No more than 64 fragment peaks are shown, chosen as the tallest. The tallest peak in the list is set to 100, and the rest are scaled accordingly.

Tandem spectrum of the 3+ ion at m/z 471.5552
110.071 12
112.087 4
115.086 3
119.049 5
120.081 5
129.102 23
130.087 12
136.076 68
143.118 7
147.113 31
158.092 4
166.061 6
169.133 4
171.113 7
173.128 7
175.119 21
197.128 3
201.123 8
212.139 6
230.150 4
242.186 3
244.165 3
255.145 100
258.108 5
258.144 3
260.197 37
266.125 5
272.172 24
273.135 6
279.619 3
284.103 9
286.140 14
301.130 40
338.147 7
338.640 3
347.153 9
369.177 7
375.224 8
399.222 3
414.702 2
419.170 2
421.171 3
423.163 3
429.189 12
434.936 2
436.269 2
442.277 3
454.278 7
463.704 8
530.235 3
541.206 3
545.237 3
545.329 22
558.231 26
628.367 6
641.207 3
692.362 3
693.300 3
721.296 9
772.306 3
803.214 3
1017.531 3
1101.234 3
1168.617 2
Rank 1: YHQEYM(ox)GLDLK (prob. 99%)
Calculated monoisotopic mass: 1411.6442 Da
Explained intensity: 56%
Backbone bonds with an ion: 8 of 10
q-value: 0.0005
Neutral mass: 1411.644 Da
Order not fixed by the main ion series: Y1-H2, G7-L8
Assignments: {"110.071": "immonium H", "129.102": "y1-18", "130.087": "y1-17", "136.076": "immonium Y", "143.118": "int. GL-28", "147.113": "y1", "171.113": "int. GL", "242.186": "y2-18", "258.108": "int. QE", "260.197": "y2", "266.125": "int. HQ", "273.135": "a2", "279.619": "b4(2+)", "286.140": "int. GLD", "301.130": "b2", "375.224": "y3", "399.222": "int. GLDL", "421.171": "int. QEY", "429.189": "b3", "530.235": "a4", "541.206": "b4-17", "545.329": "y5", "558.231": "b4", "628.367": "y6-64", "692.362": "y6", "693.300": "a5", "721.296": "b5"}

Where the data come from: Enzyme: trypsin. MS instrument: Q Exactive.